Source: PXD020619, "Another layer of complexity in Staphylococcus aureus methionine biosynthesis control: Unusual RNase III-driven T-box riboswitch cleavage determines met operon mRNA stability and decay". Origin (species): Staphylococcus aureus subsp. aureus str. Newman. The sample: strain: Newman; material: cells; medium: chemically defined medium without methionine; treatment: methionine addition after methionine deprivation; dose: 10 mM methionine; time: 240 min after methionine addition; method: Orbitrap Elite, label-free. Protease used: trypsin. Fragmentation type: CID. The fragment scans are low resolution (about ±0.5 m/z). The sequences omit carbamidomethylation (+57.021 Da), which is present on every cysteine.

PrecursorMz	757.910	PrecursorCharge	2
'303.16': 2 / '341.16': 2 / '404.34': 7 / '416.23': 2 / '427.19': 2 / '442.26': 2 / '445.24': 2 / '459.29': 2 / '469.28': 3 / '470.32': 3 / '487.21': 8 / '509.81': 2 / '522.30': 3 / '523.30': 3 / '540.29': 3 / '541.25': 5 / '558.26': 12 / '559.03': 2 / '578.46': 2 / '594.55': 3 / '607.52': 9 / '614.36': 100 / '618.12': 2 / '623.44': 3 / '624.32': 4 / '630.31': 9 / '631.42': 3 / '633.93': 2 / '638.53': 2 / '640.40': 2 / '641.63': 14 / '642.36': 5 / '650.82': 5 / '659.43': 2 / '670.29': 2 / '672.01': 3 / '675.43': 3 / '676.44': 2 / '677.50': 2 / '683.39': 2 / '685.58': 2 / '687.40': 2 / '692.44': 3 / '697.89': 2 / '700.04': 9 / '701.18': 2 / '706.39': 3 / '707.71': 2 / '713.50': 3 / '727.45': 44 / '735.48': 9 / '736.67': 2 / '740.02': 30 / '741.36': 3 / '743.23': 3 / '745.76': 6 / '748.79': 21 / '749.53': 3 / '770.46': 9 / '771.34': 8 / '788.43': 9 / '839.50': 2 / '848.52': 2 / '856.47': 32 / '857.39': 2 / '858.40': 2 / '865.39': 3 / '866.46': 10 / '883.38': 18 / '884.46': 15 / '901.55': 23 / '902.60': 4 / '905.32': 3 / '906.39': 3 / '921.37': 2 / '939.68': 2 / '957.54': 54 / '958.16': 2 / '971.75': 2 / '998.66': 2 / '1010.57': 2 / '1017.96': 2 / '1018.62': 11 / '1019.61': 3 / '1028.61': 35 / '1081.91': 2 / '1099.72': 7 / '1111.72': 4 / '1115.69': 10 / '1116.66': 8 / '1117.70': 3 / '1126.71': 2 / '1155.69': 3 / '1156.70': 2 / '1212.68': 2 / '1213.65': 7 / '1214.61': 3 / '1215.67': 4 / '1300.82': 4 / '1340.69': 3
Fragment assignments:
y2 303.16
y3 404.34
y5 614.36
y6 727.45
y7 856.47
y8 957.54
y9 1028.61
y11 1213.65
y11++ 607.52
y12++ 650.82
b4 416.23
b5 487.21
b6 558.26
b7 659.43
b8 788.43
b9 901.55
b11 1111.72
b12 1212.68
b13 1340.69
y7-NH3 839.50
y9-H2O 1010.57
b5-H2O 469.28
b6-H2O 540.29
b6-NH3 541.25
b7-NH3 642.36
b8-H2O 770.46
b9-H2O 883.38
a5 459.29
precursor-H2O++ 748.79
y7 isotope 857.39
b9 isotope 902.60
y11 isotope 1214.61
ID: ITSNAATELPLTQR, almost certain, 99%
Modifications: none; Molecular formula: C64H111N19O23; Theoretical neutral mass: 1513.8100 Da; Share of listed intensity explained: 61%; Bonds covered: 11 of 13; Source protein: Urease subunit alpha (ureC, A6QJD0); Position in protein: 554-567; Protein's organism: Staphylococcus aureus; Order not fixed by the main ion series: I1-T2, P10-L11